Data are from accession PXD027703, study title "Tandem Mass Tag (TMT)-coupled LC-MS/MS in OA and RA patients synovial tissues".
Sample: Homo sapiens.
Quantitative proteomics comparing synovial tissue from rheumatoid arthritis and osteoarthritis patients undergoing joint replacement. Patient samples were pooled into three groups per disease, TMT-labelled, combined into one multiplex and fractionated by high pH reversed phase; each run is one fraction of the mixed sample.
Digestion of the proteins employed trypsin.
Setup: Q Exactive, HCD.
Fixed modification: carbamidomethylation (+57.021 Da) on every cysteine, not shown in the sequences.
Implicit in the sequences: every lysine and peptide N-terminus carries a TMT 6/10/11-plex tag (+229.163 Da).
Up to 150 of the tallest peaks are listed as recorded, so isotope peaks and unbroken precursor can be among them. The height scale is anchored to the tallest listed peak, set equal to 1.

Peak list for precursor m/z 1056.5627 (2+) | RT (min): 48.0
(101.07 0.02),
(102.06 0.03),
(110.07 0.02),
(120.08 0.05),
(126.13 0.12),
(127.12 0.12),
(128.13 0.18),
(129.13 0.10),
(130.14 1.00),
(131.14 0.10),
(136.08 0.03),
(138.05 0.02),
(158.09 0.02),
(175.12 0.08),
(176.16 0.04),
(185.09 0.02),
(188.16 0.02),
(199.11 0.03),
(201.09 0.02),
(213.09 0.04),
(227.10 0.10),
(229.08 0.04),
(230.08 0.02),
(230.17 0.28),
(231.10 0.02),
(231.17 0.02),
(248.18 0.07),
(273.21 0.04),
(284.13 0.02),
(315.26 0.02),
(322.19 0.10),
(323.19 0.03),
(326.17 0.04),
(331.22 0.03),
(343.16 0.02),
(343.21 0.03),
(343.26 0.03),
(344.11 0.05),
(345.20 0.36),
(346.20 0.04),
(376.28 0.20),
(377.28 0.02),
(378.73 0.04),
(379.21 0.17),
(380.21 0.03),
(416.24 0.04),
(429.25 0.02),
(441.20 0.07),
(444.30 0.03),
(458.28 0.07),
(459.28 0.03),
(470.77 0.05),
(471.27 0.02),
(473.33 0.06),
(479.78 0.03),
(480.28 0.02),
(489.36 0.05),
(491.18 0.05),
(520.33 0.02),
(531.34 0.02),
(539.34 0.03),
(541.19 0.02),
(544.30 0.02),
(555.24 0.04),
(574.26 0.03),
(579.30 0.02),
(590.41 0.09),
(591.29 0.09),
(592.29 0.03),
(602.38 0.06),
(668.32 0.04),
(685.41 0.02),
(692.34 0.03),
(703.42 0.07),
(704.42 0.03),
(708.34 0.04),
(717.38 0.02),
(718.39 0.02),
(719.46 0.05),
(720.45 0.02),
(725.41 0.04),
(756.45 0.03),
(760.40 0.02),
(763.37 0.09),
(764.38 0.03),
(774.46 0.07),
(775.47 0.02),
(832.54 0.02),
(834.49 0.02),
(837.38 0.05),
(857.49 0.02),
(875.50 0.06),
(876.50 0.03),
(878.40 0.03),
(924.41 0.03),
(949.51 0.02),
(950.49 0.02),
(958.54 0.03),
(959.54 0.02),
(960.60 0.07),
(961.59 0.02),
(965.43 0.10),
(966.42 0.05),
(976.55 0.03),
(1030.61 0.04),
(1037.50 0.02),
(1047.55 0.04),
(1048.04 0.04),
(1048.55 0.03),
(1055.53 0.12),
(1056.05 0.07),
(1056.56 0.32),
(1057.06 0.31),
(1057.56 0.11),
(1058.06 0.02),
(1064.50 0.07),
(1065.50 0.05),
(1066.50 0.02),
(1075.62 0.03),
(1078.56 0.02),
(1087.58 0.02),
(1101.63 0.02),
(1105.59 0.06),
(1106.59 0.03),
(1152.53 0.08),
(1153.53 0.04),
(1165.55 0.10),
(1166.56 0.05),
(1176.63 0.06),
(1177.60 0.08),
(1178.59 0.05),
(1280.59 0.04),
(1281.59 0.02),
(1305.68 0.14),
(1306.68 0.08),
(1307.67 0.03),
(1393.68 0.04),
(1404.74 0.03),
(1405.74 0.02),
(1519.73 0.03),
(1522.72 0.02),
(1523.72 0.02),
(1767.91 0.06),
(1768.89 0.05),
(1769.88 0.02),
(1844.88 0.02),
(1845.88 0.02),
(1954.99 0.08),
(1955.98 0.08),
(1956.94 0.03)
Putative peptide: N(deam)AYEESLDQLETLK, secure, 99%
Theoretical neutral mass: 2111.1040 Da; Precursor error: +3.3 ppm; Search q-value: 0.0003; Measured neutral mass: 2111.111 Da; Stretches of unproven order: none
Peak identities: imm(Q) at 101.07, imm(E) at 102.06, reporter at 126.13, reporter at 127.12, reporter at 128.13, reporter at 129.13, reporter at 130.14, reporter at 131.14, imm(Y) at 136.08, intact tag at 230.17, intact tag isotope at 231.17, b1 at 345.20, b1 isotope at 346.20, y1 at 376.28, y1 isotope at 377.28, b2 at 416.24, y2 at 489.36, b3 at 579.30, y3 at 590.41, b4 at 708.34, y5 at 832.54, b5 at 837.38, b6 at 924.41, y6 at 960.60, b7 at 1037.50, prec-H2O^2+ at 1047.55, prec-H2O^2+ isotope at 1048.04, prec-H2O^2+ 2nd isotope at 1048.55, prec^2+ at 1056.56, prec^2+ isotope at 1057.06, prec^2+ 2nd isotope at 1057.56, prec^2+ 3rd isotope at 1058.06, y7 at 1075.62, b8 at 1152.53, b8 isotope at 1153.53, b9 at 1280.59, b9 isotope at 1281.59, b10 at 1393.68, b11 at 1522.72, b11 isotope at 1523.72, y13 at 1767.91